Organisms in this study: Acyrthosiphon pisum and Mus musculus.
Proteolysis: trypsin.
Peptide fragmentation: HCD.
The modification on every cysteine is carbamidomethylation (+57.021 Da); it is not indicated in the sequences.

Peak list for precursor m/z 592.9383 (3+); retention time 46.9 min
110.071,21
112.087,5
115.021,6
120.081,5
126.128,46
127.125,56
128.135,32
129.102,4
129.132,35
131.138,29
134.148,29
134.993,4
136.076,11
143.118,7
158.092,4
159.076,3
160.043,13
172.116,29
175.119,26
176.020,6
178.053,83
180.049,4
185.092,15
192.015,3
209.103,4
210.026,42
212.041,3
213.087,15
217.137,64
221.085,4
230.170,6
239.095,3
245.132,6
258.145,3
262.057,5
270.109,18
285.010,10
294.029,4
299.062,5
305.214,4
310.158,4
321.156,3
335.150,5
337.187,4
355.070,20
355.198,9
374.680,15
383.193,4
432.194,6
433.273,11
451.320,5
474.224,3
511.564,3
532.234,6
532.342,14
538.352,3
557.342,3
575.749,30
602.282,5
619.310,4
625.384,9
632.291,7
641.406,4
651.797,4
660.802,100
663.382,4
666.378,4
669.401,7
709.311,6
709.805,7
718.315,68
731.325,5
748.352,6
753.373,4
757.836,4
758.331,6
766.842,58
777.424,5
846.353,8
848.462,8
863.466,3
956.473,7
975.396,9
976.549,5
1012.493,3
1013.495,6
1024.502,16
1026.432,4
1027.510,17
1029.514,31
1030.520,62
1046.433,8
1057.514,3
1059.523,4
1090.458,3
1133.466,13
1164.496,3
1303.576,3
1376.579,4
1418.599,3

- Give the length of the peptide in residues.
  15 residues.

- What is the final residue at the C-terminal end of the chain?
  Arginine [R].

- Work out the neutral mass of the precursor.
  Result 1775.793 Da; calc: (m/z − 1.00728) × 3.

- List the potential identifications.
  MLPDGLSAEDEQRCR - 99%

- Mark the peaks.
  immonium R-17 = 112.087 | y1-17 = 158.092 | y1 = 175.119 | a2 = 217.137 | b2 = 245.132 | int. GLS = 258.145 | int. PDG = 270.109 | y4^2 = 310.158 | y2 = 335.150 | y5^2 = 374.680 | int. LPDG = 383.193 | y6^2 = 432.194 | y3-17 = 474.224 | y13^3 = 511.564 | y8^2 = 532.234 | y9^2 = 575.749 | y4-17 = 602.282 | y4 = 619.310 | y10^2 = 632.291 | y11-18^2 = 651.797 | y11^2 = 660.802 | y12-18^2 = 709.311 | y12-17^2 = 709.805 | y12^2 = 718.315 | y5-17 = 731.325 | y5 = 748.352 | y13-18^2 = 757.836 | y13-17^2 = 758.331 | y13^2 = 766.842 | y6-17 = 846.353 | y7-17 = 975.396 | y8-17 = 1046.433 | y9-17 = 1133.466 | y11-17 = 1303.576 | y12-17 = 1418.599